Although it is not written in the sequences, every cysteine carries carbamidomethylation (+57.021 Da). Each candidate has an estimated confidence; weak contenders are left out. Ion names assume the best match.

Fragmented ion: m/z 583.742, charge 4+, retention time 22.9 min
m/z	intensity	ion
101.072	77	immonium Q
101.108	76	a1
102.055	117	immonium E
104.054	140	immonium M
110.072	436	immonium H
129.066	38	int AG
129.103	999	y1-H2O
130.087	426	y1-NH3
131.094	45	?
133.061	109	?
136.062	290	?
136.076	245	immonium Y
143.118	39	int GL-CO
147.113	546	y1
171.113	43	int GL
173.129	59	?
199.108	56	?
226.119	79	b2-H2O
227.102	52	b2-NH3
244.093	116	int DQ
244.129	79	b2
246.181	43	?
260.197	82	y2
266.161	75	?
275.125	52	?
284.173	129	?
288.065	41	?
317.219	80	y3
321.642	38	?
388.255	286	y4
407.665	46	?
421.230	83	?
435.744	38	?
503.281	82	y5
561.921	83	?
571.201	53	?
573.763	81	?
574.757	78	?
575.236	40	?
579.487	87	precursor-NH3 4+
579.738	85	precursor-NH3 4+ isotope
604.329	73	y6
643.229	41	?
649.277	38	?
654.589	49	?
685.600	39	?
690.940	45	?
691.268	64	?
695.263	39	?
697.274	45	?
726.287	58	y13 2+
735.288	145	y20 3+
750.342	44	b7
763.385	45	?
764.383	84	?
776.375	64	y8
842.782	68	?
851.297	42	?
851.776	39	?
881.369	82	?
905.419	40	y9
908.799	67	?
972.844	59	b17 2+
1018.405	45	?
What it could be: {"KDQGGYTMHQDQEGDTDAGLK with a calcium ion in place of two protons (+37.947 Da) (unlocalised)": 0.90}
Source protein: Microtubule-associated protein tau (MAPT, P10636); Location: 24-44; Neutral mass: 2330.939 Da

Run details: The sample derives from Homo sapiens. Experimental condition: material: recombinant tau 0N4R protein; genotype: wild type tau; treatment: PKA then GSK-3beta phosphorylation. The proteins underwent trypsin digestion. Spectra were acquired on Q Exactive.